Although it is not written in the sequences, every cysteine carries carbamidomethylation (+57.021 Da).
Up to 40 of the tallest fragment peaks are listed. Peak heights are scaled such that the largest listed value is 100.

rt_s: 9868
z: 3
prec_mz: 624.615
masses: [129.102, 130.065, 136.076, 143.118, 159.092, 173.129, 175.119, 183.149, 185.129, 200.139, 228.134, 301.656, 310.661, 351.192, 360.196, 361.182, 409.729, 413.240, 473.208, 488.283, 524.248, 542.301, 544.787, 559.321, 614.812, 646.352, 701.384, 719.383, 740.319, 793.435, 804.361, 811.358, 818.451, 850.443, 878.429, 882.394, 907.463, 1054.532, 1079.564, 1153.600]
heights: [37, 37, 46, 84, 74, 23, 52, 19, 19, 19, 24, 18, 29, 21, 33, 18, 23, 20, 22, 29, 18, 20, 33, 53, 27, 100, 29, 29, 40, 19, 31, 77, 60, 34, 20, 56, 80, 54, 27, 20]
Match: LM(ox)APLM(ox)DWAADTYGER (confidence 98%)
Modifications: oxidation on M2 and oxidation on M6
Molecular formula: C81H122N20O27S2
Matched intensity: 31%
Cleavages seen: 8 of 15
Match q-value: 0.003
Annotated peaks: imm Y (136.076); imm W (159.092); y1 (175.119); y3 (361.182); int(PLM(ox)D) (473.208); y4 (524.248); b5 (542.301); y6 (740.319); b7 (804.361); y7 (811.358); y8 (882.394)

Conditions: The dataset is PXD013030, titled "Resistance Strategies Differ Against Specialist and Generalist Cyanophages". Experimental condition: organism: Synechococcus; treatment: cyanophage infection. Protease for the digest: trypsin. Fragment spectra were generated by HCD and measured on Q Exactive.